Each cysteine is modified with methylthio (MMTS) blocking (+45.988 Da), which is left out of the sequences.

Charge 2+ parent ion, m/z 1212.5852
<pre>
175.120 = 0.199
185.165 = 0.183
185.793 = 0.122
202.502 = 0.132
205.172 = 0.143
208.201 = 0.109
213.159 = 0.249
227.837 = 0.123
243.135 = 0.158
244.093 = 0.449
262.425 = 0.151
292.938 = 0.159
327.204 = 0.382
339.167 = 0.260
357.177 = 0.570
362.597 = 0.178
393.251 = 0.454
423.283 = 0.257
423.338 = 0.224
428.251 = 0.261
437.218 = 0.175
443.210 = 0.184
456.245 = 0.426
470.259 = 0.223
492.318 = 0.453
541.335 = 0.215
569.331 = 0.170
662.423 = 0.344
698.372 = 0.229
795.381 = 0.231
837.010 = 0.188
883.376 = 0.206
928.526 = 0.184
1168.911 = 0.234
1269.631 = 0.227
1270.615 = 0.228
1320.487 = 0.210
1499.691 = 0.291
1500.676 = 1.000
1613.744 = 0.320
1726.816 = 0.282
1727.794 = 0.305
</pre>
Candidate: VLNELENIDDECDTLGIVFVK - firm
Modified residues: only the fixed ones | Calculated monoisotopic mass: 2423.1600 Da | Mass error: -1.7 ppm | Bonds covered: 10 of 20 | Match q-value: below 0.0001 | Species: Diaphorina citri | Neutral mass: 2423.156 Da | Order not fixed by the main ion series: V1-L2, N7-I8, E11-L15, G16-I17, F19-K21
Explained peaks:
357.177 → internal LNE
393.251 → y3+
492.318 → y4+
456.245 → b4+
327.204 → b3+
662.423 → y6+
1499.691 → y13+
1726.816 → y15+
428.251 → a4+
339.167 → internal LNE-H2O
213.159 → b2+
795.381 → b7-NH3+
698.372 → b6+
1269.631 → y11+
470.259 → internal LNEL
541.335 → a5+
185.165 → a2+
569.331 → b5+

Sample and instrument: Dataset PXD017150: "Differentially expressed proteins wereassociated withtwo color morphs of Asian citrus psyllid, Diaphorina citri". The biological material was derived from Diaphorina citri. Peptides were generated by digestion with trypsin. Acquired on Q Exactive.